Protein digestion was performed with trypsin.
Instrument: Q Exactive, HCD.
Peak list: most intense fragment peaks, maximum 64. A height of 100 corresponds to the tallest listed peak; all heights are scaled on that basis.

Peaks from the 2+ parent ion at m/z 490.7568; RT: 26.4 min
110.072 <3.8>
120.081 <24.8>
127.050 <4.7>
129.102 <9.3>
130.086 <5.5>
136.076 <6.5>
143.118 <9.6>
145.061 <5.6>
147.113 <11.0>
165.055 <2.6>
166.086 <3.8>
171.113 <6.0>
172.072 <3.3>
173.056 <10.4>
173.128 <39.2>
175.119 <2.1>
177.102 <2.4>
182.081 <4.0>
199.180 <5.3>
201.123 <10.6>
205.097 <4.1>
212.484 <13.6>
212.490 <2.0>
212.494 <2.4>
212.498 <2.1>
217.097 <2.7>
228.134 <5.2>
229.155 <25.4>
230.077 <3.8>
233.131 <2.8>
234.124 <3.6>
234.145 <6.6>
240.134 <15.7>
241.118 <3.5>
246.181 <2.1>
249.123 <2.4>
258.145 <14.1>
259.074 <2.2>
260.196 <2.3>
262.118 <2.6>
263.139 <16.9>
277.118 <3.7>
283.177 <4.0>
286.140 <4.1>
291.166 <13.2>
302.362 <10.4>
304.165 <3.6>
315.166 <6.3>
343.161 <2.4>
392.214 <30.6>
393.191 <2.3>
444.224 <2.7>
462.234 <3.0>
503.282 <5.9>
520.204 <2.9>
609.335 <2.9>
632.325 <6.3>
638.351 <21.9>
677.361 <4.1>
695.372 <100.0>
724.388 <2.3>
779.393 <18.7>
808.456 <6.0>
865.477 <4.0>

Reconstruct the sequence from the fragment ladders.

With a charge of 2+, the precursor at m/z 490.7568 amounts to 979.499 Da as a neutral molecule.

Start at 19.018 (water plus a proton) and follow the y series from the C-terminus:
y1 147.113: +128.095 = K
y2 234.145: +87.032 = S
y3 291.166: +57.021 = G
y4 392.214: +101.048 = T
y6 638.351: +246.137 = maybe F + V; order not shown
y7 695.372: +57.021 = G
y8 808.456: +113.084 = L/I
y9 865.477: +57.021 = G
What is left from the last y ion to MH+: 115.03 = D

The b-ion series, read from the N-terminus, with a start of 1.007 (one proton):
b2 173.056: +172.049 = maybe D + G; order not shown
b3 286.140: +113.084 = L/I
b4 343.161: +57.021 = G

These steps get as far as DGLG[246.137]TGSK, leaving the gaps open. Each L may be isoleucine.

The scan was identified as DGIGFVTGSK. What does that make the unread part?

- FV: calculated 246.137, observed 246.137
Peptide mass: 979.497 Da (calculated).

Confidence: confident
Assignments: 120.081 Imm-F, 129.102 y1-H2O, 130.086 y1-NH3, 143.118 int GI-CO, 145.061 a2, 147.113 y1, 171.113 int GI, 173.056 b2, 173.128 int VT-CO, 177.102 int GF-CO, 201.123 int VT, 205.097 int GF, 228.134 int GIG, 234.145 y2, 258.145 a3, 286.140 b3, 291.166 y3, 304.165 int GFV, 315.166 a4, 343.161 b4, 392.214 y4, 638.351 y6, 677.361 y7-H2O, 695.372 y7, 808.456 y8, 865.477 y9